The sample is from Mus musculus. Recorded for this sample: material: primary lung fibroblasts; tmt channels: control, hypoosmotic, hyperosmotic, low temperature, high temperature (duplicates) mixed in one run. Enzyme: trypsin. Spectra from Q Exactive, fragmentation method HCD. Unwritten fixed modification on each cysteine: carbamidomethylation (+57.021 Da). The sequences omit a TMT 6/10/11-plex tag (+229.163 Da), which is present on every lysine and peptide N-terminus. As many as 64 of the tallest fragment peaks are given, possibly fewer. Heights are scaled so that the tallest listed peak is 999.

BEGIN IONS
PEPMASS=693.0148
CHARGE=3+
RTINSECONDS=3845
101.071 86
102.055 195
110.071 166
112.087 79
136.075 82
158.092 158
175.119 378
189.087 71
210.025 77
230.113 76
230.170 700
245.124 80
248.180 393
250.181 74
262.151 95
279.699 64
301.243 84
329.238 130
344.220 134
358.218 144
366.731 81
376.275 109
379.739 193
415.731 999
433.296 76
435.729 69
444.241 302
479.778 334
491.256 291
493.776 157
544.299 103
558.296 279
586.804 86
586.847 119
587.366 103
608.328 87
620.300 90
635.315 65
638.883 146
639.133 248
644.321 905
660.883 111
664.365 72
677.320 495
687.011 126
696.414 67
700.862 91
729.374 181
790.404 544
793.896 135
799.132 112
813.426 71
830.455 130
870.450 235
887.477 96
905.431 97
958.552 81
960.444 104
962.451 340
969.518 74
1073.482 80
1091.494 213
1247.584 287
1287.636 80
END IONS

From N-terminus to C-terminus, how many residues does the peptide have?
Length: 17 residues.

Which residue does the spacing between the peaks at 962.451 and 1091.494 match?
That is a gap of 129.043, so it matches glutamate (E) (residue mass 129.043).

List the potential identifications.
LRSEDGVEGDLGETQSR
Confidence: 99%
Other possibilities: none

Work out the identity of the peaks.
175.119 (y_1), 262.151 (y_2), 491.256 (y_4), 620.300 (y_5), 677.320 (y_6), 790.404 (y_7), 905.431 (y_8), 962.451 (y_9), 1091.494 (y_10), 1247.584 (y_12), 250.181 (b_2^2), 358.218 (b_4^2), 830.455 (b_5), 415.731 (b_5^2), 887.477 (b_6), 444.241 (b_6^2), 493.776 (b_7^2), 558.296 (b_8^2), 586.804 (b_9^2), 1287.636 (b_10), 644.321 (b_10^2), 700.862 (b_11^2), 729.374 (b_12^2), 793.896 (b_13^2), 158.092 (y_1-17), 245.124 (y_2-17), 1073.482 (y_10-18), 813.426 (b_5-17), 870.450 (b_6-17), 435.729 (b_6-17^2), 969.518 (b_7-17), 635.315 (b_10-18^2), 687.011 (precursor-18^3), 230.113 (int. TQ), 101.071 (immonium Q), 102.055 (immonium E), 112.087 (immonium R-17), 230.170 (intact tag)

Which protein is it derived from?
AHNAK nucleoprotein (Ahnak, E9Q616), residues 134 to 150.

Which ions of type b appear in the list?
b2, b4, b5, b6, b7, b8, b9, b10, b11, b12 and b13.

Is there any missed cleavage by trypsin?
Uncut after R2; total 1.

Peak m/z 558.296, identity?
What appears at m/z 558.296 is b_8^2, namely the first 8 residues (LRSEDGVE), charge 2+.